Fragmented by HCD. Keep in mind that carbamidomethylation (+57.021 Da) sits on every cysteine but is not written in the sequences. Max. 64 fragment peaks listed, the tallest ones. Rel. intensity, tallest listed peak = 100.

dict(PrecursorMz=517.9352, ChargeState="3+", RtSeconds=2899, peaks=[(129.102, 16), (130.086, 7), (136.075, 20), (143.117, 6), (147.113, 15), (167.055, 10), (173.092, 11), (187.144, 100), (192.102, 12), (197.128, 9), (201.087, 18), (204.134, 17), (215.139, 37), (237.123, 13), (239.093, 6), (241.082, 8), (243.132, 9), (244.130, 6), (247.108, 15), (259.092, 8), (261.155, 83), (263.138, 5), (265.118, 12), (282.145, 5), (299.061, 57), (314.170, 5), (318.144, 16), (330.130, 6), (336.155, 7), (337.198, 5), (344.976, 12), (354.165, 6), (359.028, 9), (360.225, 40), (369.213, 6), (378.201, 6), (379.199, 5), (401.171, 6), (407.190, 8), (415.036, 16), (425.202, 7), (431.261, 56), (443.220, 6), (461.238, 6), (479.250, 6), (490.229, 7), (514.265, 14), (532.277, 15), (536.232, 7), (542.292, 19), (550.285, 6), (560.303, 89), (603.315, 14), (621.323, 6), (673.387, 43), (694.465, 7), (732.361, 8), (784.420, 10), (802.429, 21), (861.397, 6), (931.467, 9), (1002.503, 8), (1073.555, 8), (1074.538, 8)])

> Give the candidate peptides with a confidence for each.
TIYTAAEEIEAVGGK, probability 99%

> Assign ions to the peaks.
[(147.113, "y1"), (204.134, "y2"), (261.155, "y3"), (360.225, "y4"), (431.261, "y5"), (560.303, "y6"), (673.387, "y7"), (337.198, "y7(2+)"), (802.429, "y8"), (931.467, "y9"), (1002.503, "y10"), (1073.555, "y11"), (215.139, "b2"), (378.201, "b3"), (479.250, "b4"), (550.285, "b5"), (621.323, "b6"), (129.102, "y1-H2O"), (130.086, "y1-NH3"), (244.130, "y3-NH3"), (542.292, "y6-H2O"), (784.420, "y8-H2O"), (197.128, "b2-H2O"), (461.238, "b4-H2O"), (532.277, "b5-H2O"), (603.315, "b6-H2O"), (732.361, "b7-H2O"), (861.397, "b8-H2O"), (187.144, "a2"), (173.092, "int. TA"), (201.087, "int. AE"), (237.123, "int. YT-CO"), (241.082, "int. EE-H2O"), (243.132, "int. EI"), (247.108, "int. YT-H2O"), (259.092, "int. EE"), (265.118, "int. YT"), (314.170, "int. IEA"), (318.144, "int. YTA-H2O"), (330.130, "int. AEE"), (336.155, "int. YTA"), (407.190, "int. YTAA"), (136.075, "immonium Y")]

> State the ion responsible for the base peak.
What appears at m/z 187.144 is a2, namely the first 2 residues (TI), charge 1+, minus CO.

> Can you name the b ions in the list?
b2, b3, b4, b5 and b6.

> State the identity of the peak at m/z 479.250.
Assignment for m/z 479.250: b4, i.e. the first 4 residues (TIYT), charge 1+.